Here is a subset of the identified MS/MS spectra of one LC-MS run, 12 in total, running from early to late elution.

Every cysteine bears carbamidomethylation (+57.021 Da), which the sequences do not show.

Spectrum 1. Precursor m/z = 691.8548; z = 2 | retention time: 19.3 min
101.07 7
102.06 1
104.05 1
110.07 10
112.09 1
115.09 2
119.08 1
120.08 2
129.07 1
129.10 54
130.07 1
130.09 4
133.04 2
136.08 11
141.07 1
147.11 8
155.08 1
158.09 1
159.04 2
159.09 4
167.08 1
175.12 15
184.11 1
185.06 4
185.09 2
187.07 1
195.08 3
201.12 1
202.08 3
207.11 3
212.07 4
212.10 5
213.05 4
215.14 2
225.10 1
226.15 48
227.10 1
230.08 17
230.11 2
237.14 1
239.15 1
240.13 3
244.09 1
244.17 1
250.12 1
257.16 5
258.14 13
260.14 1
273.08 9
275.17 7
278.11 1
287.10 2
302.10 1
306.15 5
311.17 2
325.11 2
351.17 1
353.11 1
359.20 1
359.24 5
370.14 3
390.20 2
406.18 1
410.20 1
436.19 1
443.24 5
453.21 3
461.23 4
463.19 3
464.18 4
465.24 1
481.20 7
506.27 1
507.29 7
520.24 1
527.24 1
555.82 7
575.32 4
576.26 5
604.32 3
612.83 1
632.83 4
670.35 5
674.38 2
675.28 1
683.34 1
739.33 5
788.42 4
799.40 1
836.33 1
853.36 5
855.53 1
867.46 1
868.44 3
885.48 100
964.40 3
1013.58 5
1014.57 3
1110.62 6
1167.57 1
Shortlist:
1. [+43.0058]-DNPKPNVSEALR - confident, 99%
Calculated monoisotopic mass: 1381.6950 Da
Matched intensity: 38%
Bonds covered: 9 of 11
Source protein: Alpha-ketoglutarate dehydrogenase component 4 (KGD4, P82909)
Location: 30-41
Ions assigned: 102.06 Imm-E; 112.09 Imm-R-NH3; 158.09 y1-NH3; 159.04 b1; 175.12 y1; 273.08 b2; 311.17 int. PNV; 353.11 b3-NH3; 359.24 y3; 370.14 b3; 443.24 y8++; 481.20 b4-NH3; 507.29 y9++; 555.82 y10++; 575.32 y5; 604.32 y11-NH3++; 612.83 y11++; 674.38 y6; 683.34 precursor-NH3++; 788.42 y7; 867.46 y8-H2O; 868.44 y8-NH3; 885.48 y8; 1013.58 y9; 1110.62 y10

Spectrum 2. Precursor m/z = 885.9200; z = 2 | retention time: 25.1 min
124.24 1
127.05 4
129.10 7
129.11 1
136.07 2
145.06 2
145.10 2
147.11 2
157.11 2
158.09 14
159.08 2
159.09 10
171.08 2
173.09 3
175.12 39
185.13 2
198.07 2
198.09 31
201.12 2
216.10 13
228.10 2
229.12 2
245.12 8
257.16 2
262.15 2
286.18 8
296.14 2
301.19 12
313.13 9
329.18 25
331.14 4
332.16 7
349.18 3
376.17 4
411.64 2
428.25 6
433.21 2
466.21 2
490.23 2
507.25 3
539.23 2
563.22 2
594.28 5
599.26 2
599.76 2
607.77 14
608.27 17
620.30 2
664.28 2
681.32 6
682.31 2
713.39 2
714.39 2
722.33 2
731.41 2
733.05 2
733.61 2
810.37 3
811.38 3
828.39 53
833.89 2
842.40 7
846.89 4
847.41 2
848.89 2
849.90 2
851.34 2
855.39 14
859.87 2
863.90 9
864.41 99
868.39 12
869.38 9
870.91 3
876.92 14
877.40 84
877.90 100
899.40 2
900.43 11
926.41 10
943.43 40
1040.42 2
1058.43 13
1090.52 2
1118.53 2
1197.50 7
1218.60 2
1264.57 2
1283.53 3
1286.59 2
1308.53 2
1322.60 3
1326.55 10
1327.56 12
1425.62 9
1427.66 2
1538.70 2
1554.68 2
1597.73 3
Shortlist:
1. [+43.0058]-TALVERDDFSSGTSSR - confident, 99%
Calculated monoisotopic mass: 1769.8180 Da
Matched intensity: 68%
Bonds covered: 13 of 15
Source protein: Glycerol-3-phosphate dehydrogenase, mitochondrial (GPD2, P43304)
Location: 95-110
Ions assigned: 129.11 Imm-R; 145.06 b1; 157.11 y1-H2O; 158.09 y1-NH3; 159.08 int. GT; 175.12 y1; 185.13 int. AL; 198.09 b2-H2O; 201.12 int. VE-CO; 216.10 b2; 229.12 int. VE; 245.12 y2-NH3; 262.15 y2; 301.19 a3; 329.18 b3; 332.16 y3-NH3; 349.18 y3; 428.25 b4; 433.21 y4-NH3; 490.23 y5-NH3; 507.25 y5; 594.28 y6; 599.26 y11-NH3++; 599.76 y11-NH3++ M+1; 607.77 y11++; 608.27 y11++ M+1; 664.28 y7-NH3; 681.32 y7; 713.39 b6; 810.37 y8-H2O; 811.38 b7-NH3; 828.39 y8; 876.92 precursor-H2O++; 877.40 precursor-NH3++; 877.90 precursor-NH3++ M+1; 926.41 b8-NH3; 943.43 b8; 1040.42 y10-H2O; 1058.43 y10; 1090.52 b9; 1197.50 y11-NH3; 1264.57 b11; 1326.55 y12-NH3; 1327.56 y12-NH3 M+1; 1425.62 y13-NH3; 1538.70 y14-NH3

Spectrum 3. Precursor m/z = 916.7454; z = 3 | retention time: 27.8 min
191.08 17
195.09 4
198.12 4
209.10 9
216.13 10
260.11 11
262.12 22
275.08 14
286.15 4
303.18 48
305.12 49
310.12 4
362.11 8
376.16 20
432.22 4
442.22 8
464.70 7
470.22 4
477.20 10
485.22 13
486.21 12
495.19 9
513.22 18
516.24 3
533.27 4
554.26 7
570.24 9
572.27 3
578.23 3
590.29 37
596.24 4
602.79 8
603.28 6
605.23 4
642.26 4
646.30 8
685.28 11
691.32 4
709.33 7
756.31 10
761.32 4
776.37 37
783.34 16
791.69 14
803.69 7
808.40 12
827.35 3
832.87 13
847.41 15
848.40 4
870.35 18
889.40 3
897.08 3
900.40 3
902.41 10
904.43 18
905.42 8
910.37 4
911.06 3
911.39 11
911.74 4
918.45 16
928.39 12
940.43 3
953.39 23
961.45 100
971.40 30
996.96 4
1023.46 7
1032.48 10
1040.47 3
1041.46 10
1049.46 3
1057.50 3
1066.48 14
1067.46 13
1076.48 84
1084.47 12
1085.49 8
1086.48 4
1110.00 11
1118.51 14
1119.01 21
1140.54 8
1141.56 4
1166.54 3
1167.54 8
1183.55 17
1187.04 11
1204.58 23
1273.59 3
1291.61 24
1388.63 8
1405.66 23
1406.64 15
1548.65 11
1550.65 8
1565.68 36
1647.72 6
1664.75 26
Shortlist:
1. [+43.0058]-FNAHGDANTIVCNSKDGGAWGTEQR - confident, 99%
Calculated monoisotopic mass: 2747.2106 Da
Matched intensity: 78%
Bonds covered: 23 of 24
Source protein: Galectin-1 (LGALS1, P09382)
Location: 50-74
Ions assigned: 191.08 b1; 195.09 int. HG; 198.12 int. SK-H2O; 209.10 int. AH; 216.13 int. SK; 260.11 int. VC; 275.08 int. CN; 286.15 y2-NH3; 303.18 y2; 305.12 b2; 310.12 int. HGD; 362.11 int. CNS; 376.16 b3; 432.22 y3; 477.20 b9-H2O++; 485.22 a4; 486.21 b9++; 513.22 b4; 516.24 y4-NH3; 533.27 y4; 570.24 b5; 590.29 y5; 602.79 y11++; 646.30 y12++; 685.28 b6; 756.31 b7; 776.37 y6; 783.34 y14++; 791.69 y22+++; 832.87 y15++; 847.41 y7; 870.35 b8; 904.43 y8; 911.06 precursor-NH3+++; 953.39 b9-H2O; 961.45 y9; 971.40 b9; 996.96 y18++; 1032.48 y19++; 1066.48 b10-H2O; 1067.46 b10-NH3; 1076.48 y10; 1084.47 b10; 1110.00 y21-NH3++; 1118.51 y21++; 1119.01 y21++ M+1; 1183.55 b11; 1187.04 y22++; 1204.58 y11; 1273.59 y12-H2O; 1291.61 y12; 1388.63 y13-NH3; 1405.66 y13; 1548.65 y14-NH3; 1565.68 y14; 1647.72 y15-NH3; 1664.75 y15

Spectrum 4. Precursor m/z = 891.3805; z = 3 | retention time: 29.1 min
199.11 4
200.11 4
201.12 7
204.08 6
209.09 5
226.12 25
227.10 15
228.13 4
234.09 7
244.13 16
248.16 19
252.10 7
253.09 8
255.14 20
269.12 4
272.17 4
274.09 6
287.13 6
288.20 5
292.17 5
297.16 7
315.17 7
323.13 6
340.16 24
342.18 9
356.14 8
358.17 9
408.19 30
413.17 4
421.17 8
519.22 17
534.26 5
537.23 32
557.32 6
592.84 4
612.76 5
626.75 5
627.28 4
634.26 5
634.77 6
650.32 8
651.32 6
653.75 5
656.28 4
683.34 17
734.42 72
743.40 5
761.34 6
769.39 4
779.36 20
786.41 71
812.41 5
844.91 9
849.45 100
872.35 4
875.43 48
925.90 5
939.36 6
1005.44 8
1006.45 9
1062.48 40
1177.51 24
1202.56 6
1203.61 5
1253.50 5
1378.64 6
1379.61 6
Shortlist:
1. [+43.0058]-DKATFGCHDGYSLDGPEEIECTK - probable, 90%
Calculated monoisotopic mass: 2671.1166 Da
Matched intensity: 30%
Bonds covered: 10 of 22
Source protein: Beta-2-glycoprotein 1 (APOH, P02749)
Location: 228-250
Ions assigned: 248.16 y2; 269.12 y4++; 287.13 b2; 340.16 b3-H2O; 356.14 int. PEE; 358.17 b3; 408.19 y3; 413.17 int. GPEE; 519.22 y4-H2O; 537.23 y4; 650.32 y5; 761.34 y6-H2O; 779.36 y6; 1005.44 y8; 1006.45 y8 M+1; 1062.48 y9; 1177.51 y10

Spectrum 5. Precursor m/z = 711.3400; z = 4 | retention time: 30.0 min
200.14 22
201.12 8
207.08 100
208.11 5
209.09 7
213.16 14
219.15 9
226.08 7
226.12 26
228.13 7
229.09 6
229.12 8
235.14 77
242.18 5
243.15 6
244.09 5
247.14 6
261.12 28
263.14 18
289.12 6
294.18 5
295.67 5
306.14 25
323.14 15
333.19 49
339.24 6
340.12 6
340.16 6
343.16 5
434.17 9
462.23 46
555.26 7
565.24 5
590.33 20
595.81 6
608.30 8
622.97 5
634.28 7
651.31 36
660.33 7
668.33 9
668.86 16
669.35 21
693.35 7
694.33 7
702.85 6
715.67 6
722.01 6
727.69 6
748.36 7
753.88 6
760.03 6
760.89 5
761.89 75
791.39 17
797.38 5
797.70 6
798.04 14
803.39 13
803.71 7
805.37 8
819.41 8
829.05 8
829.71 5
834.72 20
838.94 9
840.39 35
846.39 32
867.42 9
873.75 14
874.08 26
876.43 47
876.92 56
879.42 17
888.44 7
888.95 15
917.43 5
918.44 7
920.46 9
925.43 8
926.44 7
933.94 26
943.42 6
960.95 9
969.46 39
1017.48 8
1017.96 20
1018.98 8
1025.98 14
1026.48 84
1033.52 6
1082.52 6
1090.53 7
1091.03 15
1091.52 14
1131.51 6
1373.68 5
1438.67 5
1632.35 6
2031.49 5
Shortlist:
1. [+43.0058]-YVENNKNADNDWFRLESNKEGTR - probable, 90%
Calculated monoisotopic mass: 2841.3066 Da
Matched intensity: 55%
Bonds covered: 16 of 22
Source protein: Ubiquitin-fold modifier-conjugating enzyme 1 (UFC1, Q9Y3C8)
Location: 42-64
Ions assigned: 201.12 int. VE-CO; 207.08 b1; 226.08 int. EN-H2O; 229.09 int. NN; 229.12 int. VE; 243.15 int. NK; 244.09 int. EN; 295.67 y5++; 306.14 b2; 333.19 y3; 343.16 int. VEN; 462.23 y4; 590.33 y5; 622.97 y15+++; 660.33 y11-NH3++; 668.86 y11++; 669.35 y11++ M+1; 761.89 y12++; 791.39 y7; 803.39 y20+++; 819.41 y13++; 846.39 y21+++; 867.42 y14-H2O++; 876.43 y14++; 876.92 y14++ M+1; 879.42 y22+++; 920.46 y8; 925.43 y15-NH3++; 933.94 y15++; 960.95 y16-NH3++; 969.46 y16++; 1017.48 b16-H2O++; 1017.96 b16-NH3++; 1026.48 b16++; 1033.52 y9; 1090.53 y18++; 1091.03 y18++ M+1

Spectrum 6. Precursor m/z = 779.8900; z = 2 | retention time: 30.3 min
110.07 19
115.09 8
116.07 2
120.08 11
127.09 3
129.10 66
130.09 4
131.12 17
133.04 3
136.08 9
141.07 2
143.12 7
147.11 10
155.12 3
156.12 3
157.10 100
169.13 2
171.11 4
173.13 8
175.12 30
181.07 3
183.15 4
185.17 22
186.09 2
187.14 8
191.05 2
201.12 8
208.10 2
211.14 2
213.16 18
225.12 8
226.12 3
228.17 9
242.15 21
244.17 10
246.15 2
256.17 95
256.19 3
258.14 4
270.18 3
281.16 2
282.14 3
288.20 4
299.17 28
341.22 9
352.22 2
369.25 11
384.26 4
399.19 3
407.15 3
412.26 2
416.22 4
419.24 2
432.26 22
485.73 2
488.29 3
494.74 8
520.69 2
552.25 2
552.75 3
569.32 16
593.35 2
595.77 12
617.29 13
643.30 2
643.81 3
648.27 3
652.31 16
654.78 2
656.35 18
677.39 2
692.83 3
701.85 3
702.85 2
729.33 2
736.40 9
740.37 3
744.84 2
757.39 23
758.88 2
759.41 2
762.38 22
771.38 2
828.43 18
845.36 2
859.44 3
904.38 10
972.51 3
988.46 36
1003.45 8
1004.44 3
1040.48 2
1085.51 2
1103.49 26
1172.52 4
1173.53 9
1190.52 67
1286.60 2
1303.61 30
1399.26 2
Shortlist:
1. [+43.0058]-LVLSDCATSHGSLR - probable, 90%
Calculated monoisotopic mass: 1557.7569 Da
Matched intensity: 68%
Bonds covered: 12 of 13
Source protein: BPI fold-containing family B member 1 (BPIFB1, Q8TDL5)
Location: 153-166
Ions assigned: 110.07 Imm-H; 129.10 a1; 133.04 Imm-C(cam); 157.10 b1; 173.13 int. LS-CO; 175.12 y1; 185.17 int. VL-CO; 201.12 int. LS; 213.16 int. VL; 228.17 a2; 256.17 b2; 258.14 int. GSL; 288.20 y2; 369.25 b3; 432.26 y4; 485.73 y9-H2O++; 494.74 y9++; 552.25 y10++; 552.75 y10++ M+1; 569.32 y5; 595.77 y11++; 643.30 y12-H2O++; 643.81 y12-H2O++ M+1; 652.31 y12++; 656.35 y6; 692.83 b13++; 740.37 y7-NH3; 757.39 y7; 771.38 precursor-NH3++; 828.43 y8; 988.46 y9; 1103.49 y10; 1172.52 y11-H2O; 1190.52 y11; 1303.61 y12

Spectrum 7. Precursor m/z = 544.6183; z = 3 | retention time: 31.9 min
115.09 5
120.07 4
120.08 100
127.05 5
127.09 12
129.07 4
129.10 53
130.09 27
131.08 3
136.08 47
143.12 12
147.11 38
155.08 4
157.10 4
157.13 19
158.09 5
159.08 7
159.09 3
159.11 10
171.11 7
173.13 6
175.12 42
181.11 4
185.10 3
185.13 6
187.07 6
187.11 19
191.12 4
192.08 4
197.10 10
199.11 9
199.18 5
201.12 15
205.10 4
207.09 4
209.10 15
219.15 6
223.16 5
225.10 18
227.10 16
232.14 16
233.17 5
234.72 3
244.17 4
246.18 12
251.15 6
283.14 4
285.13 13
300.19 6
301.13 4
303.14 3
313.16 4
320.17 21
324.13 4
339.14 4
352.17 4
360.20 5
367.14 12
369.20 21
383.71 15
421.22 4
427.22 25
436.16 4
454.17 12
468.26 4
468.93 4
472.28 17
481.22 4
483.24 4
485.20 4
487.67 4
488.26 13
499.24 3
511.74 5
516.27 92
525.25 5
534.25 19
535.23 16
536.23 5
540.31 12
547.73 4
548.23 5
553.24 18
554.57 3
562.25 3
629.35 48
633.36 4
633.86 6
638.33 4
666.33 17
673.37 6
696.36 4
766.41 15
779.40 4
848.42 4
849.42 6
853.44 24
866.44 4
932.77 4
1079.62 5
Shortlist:
1. [+43.0058]-DAHSVLLSHIFHGR - confident, 99%
Calculated monoisotopic mass: 1630.8328 Da
Matched intensity: 57%
Bonds covered: 12 of 13
Source protein: GDH/6PGL endoplasmic bifunctional protein (H6PD, O95479)
Location: 456-469
Ions assigned: 120.08 Imm-F; 158.09 y1-NH3; 159.11 int. SV-CO; 173.13 int. LS-CO; 175.12 y1; 181.11 int. AH-CO; 185.10 y3++; 187.11 int. SV; 197.10 int. HS-CO; 201.12 int. LS; 207.09 int. HS-H2O; 209.10 int. AH; 223.16 int. HI-CO; 225.10 int. HS; 232.14 y2; 251.15 int. HI; 285.13 int. FH; 300.19 int. SVL; 339.14 a3; 352.17 y3-NH3; 367.14 b3; 369.20 y3; 383.71 y6++; 427.22 y7++; 436.16 b4-H2O; 454.17 b4; 468.26 y12+++; 499.24 y4-NH3; 516.27 y4; 525.25 a5; 535.23 b5-H2O; 540.31 y9++; 553.24 b5; 629.35 y5; 633.36 y11++; 633.86 y11++ M+1; 666.33 b6; 766.41 y6; 779.40 b7; 848.42 b8-H2O; 853.44 y7; 866.44 b8; 1079.62 y9

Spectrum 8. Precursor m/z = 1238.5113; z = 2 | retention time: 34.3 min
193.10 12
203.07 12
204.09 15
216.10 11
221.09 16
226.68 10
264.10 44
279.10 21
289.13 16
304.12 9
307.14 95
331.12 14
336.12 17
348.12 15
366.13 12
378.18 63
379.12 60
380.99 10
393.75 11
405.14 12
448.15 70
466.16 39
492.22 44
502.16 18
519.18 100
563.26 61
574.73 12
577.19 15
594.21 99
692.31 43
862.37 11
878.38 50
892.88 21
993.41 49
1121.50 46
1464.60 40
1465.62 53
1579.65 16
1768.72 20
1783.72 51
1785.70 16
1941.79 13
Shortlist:
1. [+43.0058]-GYDSAGVGFDGGNDKDWEANACK - confident, 99%
Calculated monoisotopic mass: 2475.0033 Da
Matched intensity: 82%
Bonds covered: 15 of 22
Source protein: Glutamine--fructose-6-phosphate aminotransferase [isomerizing] 1 (GFPT1, Q06210)
Location: 34-56
Ions assigned: 203.07 int. DS; 216.10 int. SAG; 264.10 b2; 279.10 int. YD; 289.13 y2-H2O; 307.14 y2; 331.12 int. DSAG; 378.18 y3; 379.12 b3; 448.15 b4-H2O; 466.16 b4; 492.22 y4; 519.18 b5-H2O; 563.26 y5; 594.21 b6; 692.31 y6; 878.38 y7; 892.88 b17++; 993.41 y8; 1121.50 y9; 1464.60 y13; 1465.62 b15-H2O; 1579.65 y14; 1783.72 y16

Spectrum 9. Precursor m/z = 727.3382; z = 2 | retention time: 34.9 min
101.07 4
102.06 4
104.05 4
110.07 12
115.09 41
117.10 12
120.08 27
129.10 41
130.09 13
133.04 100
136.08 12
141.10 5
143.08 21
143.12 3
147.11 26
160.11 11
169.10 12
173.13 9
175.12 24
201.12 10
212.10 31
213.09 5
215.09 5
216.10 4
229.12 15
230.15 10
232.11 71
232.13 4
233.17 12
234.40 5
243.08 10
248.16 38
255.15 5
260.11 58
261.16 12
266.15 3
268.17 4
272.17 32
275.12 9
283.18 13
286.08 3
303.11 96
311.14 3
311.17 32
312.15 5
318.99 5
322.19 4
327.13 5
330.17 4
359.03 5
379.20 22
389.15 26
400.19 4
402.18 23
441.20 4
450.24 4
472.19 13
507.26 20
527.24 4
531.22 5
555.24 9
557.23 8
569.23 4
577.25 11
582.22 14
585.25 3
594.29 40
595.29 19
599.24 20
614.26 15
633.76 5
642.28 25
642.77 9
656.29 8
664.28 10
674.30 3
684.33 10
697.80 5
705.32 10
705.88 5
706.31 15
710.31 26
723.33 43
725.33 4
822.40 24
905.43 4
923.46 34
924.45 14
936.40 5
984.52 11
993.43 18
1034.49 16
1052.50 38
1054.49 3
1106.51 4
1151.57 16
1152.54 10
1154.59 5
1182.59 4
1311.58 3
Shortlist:
1. [+43.0058]-VCVETVESGAMTK - confident, 99%
Calculated monoisotopic mass: 1452.6589 Da
Matched intensity: 53%
Bonds covered: 12 of 12
Source protein: Isocitrate dehydrogenase [NADP], mitochondrial (IDH2, P48735)
Location: 401-413
Ions assigned: 102.06 Imm-E; 104.05 Imm-M; 115.09 a1; 129.10 y1-H2O; 130.09 y1-NH3; 133.04 Imm-C(cam); 143.08 b1; 147.11 y1; 216.10 int. SGA; 230.15 y2-H2O; 248.16 y2; 260.11 int. GAM; 275.12 a2; 303.11 b2; 379.20 y3; 389.15 int. CVE; 402.18 b3; 450.24 y4; 507.26 y5; 531.22 b4; 594.29 y6; 614.26 b5-H2O; 705.32 y7-H2O; 706.31 y7-NH3; 723.33 y7; 822.40 y8; 905.43 y9-H2O; 923.46 y9; 1034.49 y10-H2O; 1052.50 y10; 1151.57 y11; 1311.58 y12

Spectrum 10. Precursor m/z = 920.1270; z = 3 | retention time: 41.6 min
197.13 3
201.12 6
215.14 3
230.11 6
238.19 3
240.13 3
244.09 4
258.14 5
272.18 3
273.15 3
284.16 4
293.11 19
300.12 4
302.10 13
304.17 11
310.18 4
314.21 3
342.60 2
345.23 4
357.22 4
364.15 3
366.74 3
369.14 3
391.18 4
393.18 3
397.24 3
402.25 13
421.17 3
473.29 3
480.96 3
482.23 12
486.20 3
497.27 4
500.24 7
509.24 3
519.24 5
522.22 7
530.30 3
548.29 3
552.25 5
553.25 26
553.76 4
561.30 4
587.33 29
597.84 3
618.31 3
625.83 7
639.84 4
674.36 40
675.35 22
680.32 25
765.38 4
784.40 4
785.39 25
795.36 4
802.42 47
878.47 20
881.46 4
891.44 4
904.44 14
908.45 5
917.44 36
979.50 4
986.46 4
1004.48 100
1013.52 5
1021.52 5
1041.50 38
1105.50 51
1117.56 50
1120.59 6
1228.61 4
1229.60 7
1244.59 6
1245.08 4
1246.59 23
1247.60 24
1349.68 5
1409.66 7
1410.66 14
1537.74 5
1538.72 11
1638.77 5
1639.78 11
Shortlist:
1. [+43.0058]-EEIHKDLLVTGAYEISDQSGGAGGLR - confident, 99%
Calculated monoisotopic mass: 2757.3570 Da
Matched intensity: 59%
Bonds covered: 20 of 25
Source protein: Transmembrane emp24 domain-containing protein 10 (TMED10, P49755)
Location: 46-71
Ions assigned: 201.12 int. VT; 230.11 int. TGA; 240.13 int. VTG-H2O; 244.09 int. DQ; 258.14 int. VTG; 293.11 int. YE; 302.10 b2; 314.21 int. LVT; 345.23 y3; 364.15 int. AYE; 393.18 int. TGAY; 402.25 y4; 473.29 y5; 530.30 y6; 552.25 b4; 587.33 y7; 639.84 b11++; 674.36 y8; 675.35 b12++; 784.40 y9-H2O; 785.39 y9-NH3; 795.36 b6; 802.42 y9; 908.45 b7; 917.44 y10; 986.46 y11-H2O; 1004.48 y11; 1021.52 b8; 1117.56 y12; 1120.59 b9; 1246.59 y13; 1247.60 y13 M+1; 1409.66 y14; 1537.74 y16; 1638.77 y17

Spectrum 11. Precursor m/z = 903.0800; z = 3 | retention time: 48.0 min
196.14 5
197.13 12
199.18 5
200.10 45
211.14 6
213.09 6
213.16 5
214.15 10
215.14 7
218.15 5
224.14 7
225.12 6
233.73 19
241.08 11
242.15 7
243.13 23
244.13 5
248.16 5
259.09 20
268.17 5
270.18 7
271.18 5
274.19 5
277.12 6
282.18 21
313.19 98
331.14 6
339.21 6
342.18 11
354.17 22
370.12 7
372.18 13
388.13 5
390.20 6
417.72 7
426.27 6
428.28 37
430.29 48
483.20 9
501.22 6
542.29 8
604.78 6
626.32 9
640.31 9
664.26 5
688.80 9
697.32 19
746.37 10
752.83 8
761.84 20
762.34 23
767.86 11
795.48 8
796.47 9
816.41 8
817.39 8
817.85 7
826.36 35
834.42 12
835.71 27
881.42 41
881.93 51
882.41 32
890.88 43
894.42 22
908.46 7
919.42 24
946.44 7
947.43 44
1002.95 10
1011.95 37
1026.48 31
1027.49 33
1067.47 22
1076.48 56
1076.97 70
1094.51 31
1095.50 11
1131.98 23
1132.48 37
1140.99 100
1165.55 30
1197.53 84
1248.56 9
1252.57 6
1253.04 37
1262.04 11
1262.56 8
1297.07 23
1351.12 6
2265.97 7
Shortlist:
1. IAQLEEELEEEQGNMEAMSDRVR at M+1 - probable, 90%
Calculated monoisotopic mass: 2705.2273 Da
Matched intensity: 60%
Bonds covered: 15 of 22
Source protein: Myosin-11 (MYH11, P35749)
Location: 1738-1760
Ions assigned: 200.10 int. AQ; 214.15 int. QL-CO; 215.14 int. LE-CO; 225.12 int. LE-H2O; 241.08 int. EE-H2O; 242.15 int. QL; 243.13 int. LE; 259.09 int. EE; 274.19 y2; 313.19 b3; 354.17 int. LEE-H2O; 372.18 int. LEE; 417.72 y7++; 426.27 b4; 430.29 y3; 501.22 int. LEEE; 604.78 y10++; 688.80 y12-NH3++; 697.32 y12++; 752.83 y13-H2O++; 761.84 y13++; 762.34 y13++ M+1; 816.41 y7-H2O; 817.39 y7-NH3; 817.85 y14-NH3++; 826.36 y14++; 834.42 y7; 890.88 y15++; 946.44 y8-NH3; 947.43 y16++; 1002.95 y17-H2O++; 1011.95 y17++; 1067.47 y18-H2O++; 1076.48 y18++; 1094.51 y9; 1131.98 y19-H2O++; 1132.48 y19-NH3++; 1140.99 y19++; 1197.53 y20++; 1248.56 y11-NH3; 1253.04 y21-NH3++; 1297.07 y22++

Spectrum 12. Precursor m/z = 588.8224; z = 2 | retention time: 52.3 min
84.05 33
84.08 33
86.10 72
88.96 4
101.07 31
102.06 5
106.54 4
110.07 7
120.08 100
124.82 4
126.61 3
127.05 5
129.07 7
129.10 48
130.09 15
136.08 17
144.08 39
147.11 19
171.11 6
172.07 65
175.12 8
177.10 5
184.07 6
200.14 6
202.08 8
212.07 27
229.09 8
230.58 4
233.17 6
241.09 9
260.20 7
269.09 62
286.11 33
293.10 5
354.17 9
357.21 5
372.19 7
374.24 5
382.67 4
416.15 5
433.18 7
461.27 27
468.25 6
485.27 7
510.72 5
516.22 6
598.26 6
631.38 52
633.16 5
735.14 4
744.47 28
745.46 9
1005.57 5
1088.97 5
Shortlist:
1. [+43.0058]-QGGFLGLSNIK - confident, 99%
Calculated monoisotopic mass: 1175.6299 Da
Matched intensity: 82%
Bonds covered: 9 of 10
Source protein: Mucin-1 (MUC1, P15941)
Location: 1083-1093
Ions assigned: 84.05 Imm-Q-NH3; 84.08 Imm-K-NH3; 86.10 Imm-L/I; 101.07 Imm-Q; 120.08 Imm-F; 129.10 y1-H2O; 130.09 y1-NH3; 144.08 a1; 147.11 y1; 171.11 int. LG; 172.07 b1; 184.07 int. SN-H2O; 202.08 int. SN; 212.07 b2-NH3; 229.09 b2; 260.20 y2; 269.09 b3-NH3; 286.11 b3; 357.21 y3-NH3; 372.19 int. GLSN; 374.24 y3; 416.15 b4-NH3; 433.18 b4; 461.27 y4; 631.38 y6; 744.47 y7; 1005.57 y10

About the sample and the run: Organism(s): Homo sapiens. Conditions of this sample: material: lung tissue; clinical group: lung squamous cell carcinoma tumor; method: label-free LC-MS/MS, Q Exactive, basic reversed-phase fractionation; fraction: bRPLC fraction 03. The proteins had been digested by trypsin. Fragmented by HCD.